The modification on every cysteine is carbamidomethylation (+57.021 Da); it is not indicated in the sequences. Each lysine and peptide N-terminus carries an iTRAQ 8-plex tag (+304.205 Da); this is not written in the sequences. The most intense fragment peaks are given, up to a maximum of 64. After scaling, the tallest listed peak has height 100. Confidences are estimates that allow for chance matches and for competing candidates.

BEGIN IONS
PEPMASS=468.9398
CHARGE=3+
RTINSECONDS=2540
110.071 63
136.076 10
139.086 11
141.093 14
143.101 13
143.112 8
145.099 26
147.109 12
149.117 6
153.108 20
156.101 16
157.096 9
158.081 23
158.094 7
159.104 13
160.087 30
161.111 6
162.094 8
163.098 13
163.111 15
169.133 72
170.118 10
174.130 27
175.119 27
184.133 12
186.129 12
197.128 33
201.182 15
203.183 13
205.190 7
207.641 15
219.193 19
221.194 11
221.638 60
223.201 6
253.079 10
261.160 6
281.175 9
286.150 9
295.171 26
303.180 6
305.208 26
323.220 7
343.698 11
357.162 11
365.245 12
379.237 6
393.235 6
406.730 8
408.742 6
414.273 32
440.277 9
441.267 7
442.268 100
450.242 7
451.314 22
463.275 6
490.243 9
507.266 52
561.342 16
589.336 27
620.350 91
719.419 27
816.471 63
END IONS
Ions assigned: 175.119 y(1)+, 303.180 y(3)+, 450.242 y(4)+, 507.266 y(5)+, 620.350 y(6)+, 719.419 y(7)+, 816.471 y(8)+, 408.742 y(8)++, 442.268 b(1)+, 221.638 b(1)++, 589.336 b(2)+, 295.171 b(2)++, 343.698 b(3)++, 393.235 b(4)++, 158.094 y(1)-NH3+, 286.150 y(3)-NH3+, 490.243 y(5)-NH3+, 414.273 a(1)+, 561.342 a(2)+, 169.133 internal-PV-CO, 197.128 internal-PV, 110.071 imm H
Peptide call: HFPVLGFGAR
How sure: firm, 99%
Chemical formula: C60[13C]7H101N18[15N]O14 | Monoisotopic mass: 1403.7981 Da | Mass error: -0.3 ppm | Intensity explained: 58% | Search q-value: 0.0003 | Protein: Putative copine-8-like (C7M84_010505, A0A3R7SQV5) | Residues: 345-354 | Observed mass: 1403.798 Da

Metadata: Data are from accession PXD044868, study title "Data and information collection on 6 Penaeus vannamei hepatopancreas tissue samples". Sample species: Penaeus vannamei. Proteins were cut into peptides with trypsin. These spectra were measured on Q Exactive HF.